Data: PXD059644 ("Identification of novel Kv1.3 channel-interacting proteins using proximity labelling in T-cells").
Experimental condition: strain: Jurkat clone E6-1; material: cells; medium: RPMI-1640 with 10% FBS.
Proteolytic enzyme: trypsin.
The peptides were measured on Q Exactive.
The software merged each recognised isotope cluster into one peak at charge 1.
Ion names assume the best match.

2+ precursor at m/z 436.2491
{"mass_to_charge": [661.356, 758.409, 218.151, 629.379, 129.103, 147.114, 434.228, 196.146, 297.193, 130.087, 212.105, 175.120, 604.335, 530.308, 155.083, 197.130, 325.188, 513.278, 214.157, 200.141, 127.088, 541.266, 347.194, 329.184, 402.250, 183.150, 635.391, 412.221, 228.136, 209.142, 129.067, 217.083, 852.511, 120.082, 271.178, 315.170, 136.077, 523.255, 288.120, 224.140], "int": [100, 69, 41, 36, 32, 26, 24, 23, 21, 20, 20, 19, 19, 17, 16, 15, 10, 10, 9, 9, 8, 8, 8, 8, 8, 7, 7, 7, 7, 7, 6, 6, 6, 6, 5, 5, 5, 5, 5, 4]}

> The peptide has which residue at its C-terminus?
K, lysine.

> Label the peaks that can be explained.
127.088 → internal PG-28
129.103 → y1-18
130.087 → y1-17
147.114 → y1
155.083 → internal PG
183.150 → a2
200.141 → y2-18
212.105 → internal PGG
217.083 → internal SE
218.151 → y2
228.136 → internal GGL
288.120 → internal SEA
297.193 → a4
315.170 → internal GGLS
325.188 → b4
329.184 → y3-18
347.194 → y3
412.221 → internal PGGLS
434.228 → y4
541.266 → internal PGGLSE
604.335 → y6
661.356 → y7
758.409 → y8

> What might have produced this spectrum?
#1 IPGGLSEAK - 99%

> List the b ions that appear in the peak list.
b4.

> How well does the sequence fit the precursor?
Referenced to the computed m/z of 436.2478, the error is +2.9 ppm.

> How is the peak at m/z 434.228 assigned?
m/z 434.228 represents y4, namely the last 4 residues (SEAK), charge 1+.

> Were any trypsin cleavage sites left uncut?
Missed sites: 0.